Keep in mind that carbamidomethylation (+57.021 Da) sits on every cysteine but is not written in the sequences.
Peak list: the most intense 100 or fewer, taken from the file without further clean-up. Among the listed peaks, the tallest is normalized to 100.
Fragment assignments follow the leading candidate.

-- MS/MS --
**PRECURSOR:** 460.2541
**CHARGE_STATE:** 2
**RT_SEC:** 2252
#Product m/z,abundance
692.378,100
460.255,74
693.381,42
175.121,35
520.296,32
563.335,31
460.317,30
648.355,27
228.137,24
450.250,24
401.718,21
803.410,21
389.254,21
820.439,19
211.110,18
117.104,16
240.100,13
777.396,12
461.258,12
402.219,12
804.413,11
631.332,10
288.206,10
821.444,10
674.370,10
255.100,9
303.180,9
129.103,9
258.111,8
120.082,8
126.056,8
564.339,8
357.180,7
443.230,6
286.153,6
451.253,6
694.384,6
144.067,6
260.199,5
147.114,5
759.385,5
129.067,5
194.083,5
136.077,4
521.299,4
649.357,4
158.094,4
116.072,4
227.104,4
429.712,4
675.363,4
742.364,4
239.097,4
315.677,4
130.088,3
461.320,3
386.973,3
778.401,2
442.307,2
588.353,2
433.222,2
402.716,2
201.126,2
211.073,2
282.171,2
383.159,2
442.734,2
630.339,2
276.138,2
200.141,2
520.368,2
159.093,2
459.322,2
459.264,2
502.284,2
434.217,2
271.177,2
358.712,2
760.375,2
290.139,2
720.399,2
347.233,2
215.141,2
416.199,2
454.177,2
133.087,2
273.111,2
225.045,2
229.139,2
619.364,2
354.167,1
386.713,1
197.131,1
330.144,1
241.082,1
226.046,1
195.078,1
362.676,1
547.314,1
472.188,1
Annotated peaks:
imm F 120.082
y1-NH3+ 158.094
y1+ 175.121
a2+ 200.141
b2-NH3+ 211.110
b2+ 228.137
b2+ M+1 229.139
internal QE-H2O 240.100
internal QE 258.111
internal FQ 276.138
y4++ 282.171
y2-NH3+ 286.153
y2+ 303.180
b3+ 357.180
y6-H2O++ 401.718
y6-H2O++ M+1 402.219
y6-H2O++ M+2 402.716
y3-NH3+ 433.222
y3+ 450.250
y3+ M+1 451.253
p++ 460.255
y4+ 563.335
y4+ M+1 564.339
y5-H2O+ 674.370
y5+ 692.378
y5+ M+1 693.381
y5+ M+2 694.384
y6-NH3+ 803.410
y6-NH3+ M+1 804.413
y6+ 820.439
y6+ M+1 821.444
Ranked matches:
1. VQELFQR	firm
Modified residues: none
Calculated mass: 918.4923 Da
Precursor mass error: +1.4 ppm
Matched intensity: 61%
Precursor neutral mass: 918.494 Da
Residues the ladder does not order: none

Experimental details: The biological material was derived from Homo sapiens. Peptides were generated by digestion with trypsin. The peptide ions were fragmented by HCD.